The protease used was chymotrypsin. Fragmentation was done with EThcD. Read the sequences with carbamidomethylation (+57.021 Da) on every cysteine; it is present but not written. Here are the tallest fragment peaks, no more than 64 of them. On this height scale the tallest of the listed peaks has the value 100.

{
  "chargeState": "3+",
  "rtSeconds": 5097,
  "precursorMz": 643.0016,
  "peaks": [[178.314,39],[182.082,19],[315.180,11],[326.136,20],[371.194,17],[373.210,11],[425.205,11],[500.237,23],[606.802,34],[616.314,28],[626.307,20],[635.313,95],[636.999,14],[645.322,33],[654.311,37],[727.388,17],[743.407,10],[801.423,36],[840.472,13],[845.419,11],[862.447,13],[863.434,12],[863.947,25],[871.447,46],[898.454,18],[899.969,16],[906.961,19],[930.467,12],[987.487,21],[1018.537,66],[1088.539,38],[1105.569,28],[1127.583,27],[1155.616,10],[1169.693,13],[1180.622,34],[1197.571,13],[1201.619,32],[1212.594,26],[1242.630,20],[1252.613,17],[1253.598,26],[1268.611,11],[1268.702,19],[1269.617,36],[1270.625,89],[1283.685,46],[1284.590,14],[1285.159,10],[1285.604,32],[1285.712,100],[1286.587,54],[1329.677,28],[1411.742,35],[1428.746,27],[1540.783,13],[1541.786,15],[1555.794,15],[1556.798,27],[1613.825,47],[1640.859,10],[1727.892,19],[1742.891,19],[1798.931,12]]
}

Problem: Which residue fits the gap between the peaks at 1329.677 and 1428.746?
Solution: The gap comes to 99.069. The residue that fits is valine (V), residue mass 99.068.

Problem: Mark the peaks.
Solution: 743.407: y7, 1556.798: y14, 315.180: z3 +QAL, 727.388: z7, 840.472: z8 +I, 1127.583: z11 +EGT, 1283.685: z12 +R, 1540.783: z14 +EQ, 863.947: z16++ +SV, 371.194: b4, 500.237: b5 +E, 898.454: b17++, 645.322: c6, 801.423: c7 +R, 930.467: c8 +E, 987.487: c9 +G, 1088.539: c10 +T, 1201.619: c11 +I, 1329.677: c12 +Q, 1428.746: c13 +V, 1613.825: c15 +QG, 871.447: c16++ +Q, 906.961: c17++ +A, 373.210: z4+H, 1541.786: z14+H, 1640.859: z15+H, 1727.892: z16+H, 1798.931: z17+H, 1555.794: c14-H, 636.999: prec-H2O+++

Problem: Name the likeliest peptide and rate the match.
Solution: (+42.01)-AASVEQREGTIQVQGQAL
Match confidence: 99%

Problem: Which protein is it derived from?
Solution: Putative protein-lysine deacylase ABHD14B (ABHD14B, Q96IU4), residues 2 to 19.

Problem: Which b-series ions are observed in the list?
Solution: b4, b5 and b17.

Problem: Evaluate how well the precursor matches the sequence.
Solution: Theoretical m/z = 643.0008, thus error = +1.2 ppm.